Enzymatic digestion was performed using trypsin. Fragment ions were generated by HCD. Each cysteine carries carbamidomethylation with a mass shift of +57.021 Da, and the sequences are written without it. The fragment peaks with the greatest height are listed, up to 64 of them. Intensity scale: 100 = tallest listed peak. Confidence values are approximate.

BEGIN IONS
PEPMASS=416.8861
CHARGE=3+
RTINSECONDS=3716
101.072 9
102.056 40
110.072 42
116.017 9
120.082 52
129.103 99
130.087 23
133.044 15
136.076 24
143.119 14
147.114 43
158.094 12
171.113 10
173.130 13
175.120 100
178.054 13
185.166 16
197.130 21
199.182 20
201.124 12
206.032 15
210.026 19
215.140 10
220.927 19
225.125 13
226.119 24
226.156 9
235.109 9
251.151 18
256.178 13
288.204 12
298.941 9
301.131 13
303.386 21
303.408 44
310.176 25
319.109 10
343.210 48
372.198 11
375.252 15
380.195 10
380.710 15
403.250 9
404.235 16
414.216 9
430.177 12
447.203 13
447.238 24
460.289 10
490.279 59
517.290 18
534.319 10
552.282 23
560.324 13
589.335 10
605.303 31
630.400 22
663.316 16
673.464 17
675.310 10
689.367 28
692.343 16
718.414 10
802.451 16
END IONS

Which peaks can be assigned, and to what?
* 147.114 = y1
* 310.176 = y2
* 447.238 = y3
* 560.324 = y4
* 689.367 = y5
* 802.451 = y6
* 447.203 = b4
* 129.103 = y1-H2O
* 130.087 = y1-NH3
* 430.177 = b4-NH3
* 102.056 = Imm-E
* 110.072 = Imm-H
* 133.044 = Imm-C(cam)
* 136.076 = Imm-Y

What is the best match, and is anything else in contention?
KTGCIELHYK [0.99]
Looks chimeric with: RVFNKDFPAR, charge 3, m/z 417.23; its peaks: y1 175.120, b2 256.178, y3 343.210, b3 403.250, y4 490.279, b4 517.290